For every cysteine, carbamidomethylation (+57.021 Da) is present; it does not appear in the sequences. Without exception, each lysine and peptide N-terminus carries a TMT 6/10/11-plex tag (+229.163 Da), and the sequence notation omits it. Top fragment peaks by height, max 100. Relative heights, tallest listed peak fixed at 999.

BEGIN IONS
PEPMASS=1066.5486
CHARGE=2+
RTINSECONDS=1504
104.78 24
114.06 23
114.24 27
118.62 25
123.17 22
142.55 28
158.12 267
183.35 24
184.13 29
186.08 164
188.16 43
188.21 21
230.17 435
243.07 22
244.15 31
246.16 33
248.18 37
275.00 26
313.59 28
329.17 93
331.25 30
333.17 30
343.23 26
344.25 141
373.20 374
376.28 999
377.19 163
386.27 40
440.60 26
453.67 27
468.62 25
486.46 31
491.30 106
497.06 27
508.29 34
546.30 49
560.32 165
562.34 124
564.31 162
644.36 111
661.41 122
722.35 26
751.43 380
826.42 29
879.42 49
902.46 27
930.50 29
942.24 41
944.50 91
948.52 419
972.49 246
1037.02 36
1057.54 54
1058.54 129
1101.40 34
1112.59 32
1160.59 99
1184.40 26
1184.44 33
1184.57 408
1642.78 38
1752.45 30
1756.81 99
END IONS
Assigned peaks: y1 = 376.28; y2 = 491.30; y3 = 562.34; y4 = 661.41; y7 = 948.52; y9 = 1160.59; b1 = 386.27; b3 = 644.36; b6 = 972.49; b8 = 1184.57; b14 = 1756.81; y7-H2O = 930.50; b5-NH3 = 826.42; a6 = 944.50; precursor-H2O++ = 1057.54; intact tag = 230.17
What it could be:
  REEQAEPDGTEVADK 99%
Elemental formula: C83[13C]8H148N22[15N]2O34
Precursor error: +1.3 ppm
Backbone bonds with an ion: 8 of 14
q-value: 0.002
Measured neutral mass: 2131.083 Da
Cleavage: one end was not made by the enzyme

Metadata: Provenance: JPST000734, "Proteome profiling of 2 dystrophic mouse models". Species: Mus musculus. Experimental condition: strain: C57BL/6 background; material: tibialis anterior muscle; health: mixed: healthy and Duchenne muscular dystrophy models; time: 16 weeks of age; multiplexed genotypes: wild type, mdx, mdx52 (3 mice each); fraction: IEF fraction 21. The peptides result from digestion with trypsin. Recorded with HCD fragmentation (instrument: Q Exactive).